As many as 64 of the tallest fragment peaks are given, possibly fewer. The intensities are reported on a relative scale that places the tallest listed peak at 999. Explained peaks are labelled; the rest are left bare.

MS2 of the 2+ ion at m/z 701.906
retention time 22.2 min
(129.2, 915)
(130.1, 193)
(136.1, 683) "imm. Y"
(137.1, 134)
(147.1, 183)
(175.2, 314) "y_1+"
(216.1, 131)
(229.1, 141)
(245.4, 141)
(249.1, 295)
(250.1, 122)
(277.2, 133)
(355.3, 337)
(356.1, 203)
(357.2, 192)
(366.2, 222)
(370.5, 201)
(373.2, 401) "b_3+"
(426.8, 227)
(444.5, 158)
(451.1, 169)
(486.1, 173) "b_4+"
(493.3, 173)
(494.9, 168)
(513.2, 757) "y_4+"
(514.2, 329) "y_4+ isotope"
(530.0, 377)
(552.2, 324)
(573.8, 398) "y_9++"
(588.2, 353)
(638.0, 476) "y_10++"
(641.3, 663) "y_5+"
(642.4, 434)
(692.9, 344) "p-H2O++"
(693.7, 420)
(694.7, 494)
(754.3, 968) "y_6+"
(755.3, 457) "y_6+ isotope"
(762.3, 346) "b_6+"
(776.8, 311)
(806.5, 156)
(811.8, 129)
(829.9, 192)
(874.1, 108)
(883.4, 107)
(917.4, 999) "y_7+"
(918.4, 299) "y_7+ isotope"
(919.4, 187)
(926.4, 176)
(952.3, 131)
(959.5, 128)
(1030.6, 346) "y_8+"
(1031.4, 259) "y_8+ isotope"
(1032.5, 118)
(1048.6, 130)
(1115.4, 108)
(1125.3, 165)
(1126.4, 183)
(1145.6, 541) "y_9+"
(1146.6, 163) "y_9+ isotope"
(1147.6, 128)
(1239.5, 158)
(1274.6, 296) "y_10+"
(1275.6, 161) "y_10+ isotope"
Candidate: KEDLYIKPIQR (50%); else KEDLYLKPIQR (50%)
I/L variants: identical fragment masses.
Observed mass: 1401.797 Da

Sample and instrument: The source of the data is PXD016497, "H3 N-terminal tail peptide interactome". Origin (species): Xenopus laevis. Peptides were produced with trypsin as the protease. The fragmentation method was HCD, and the measurements were made on Orbitrap Fusion. The fragment scans are low resolution (about ±0.5 m/z).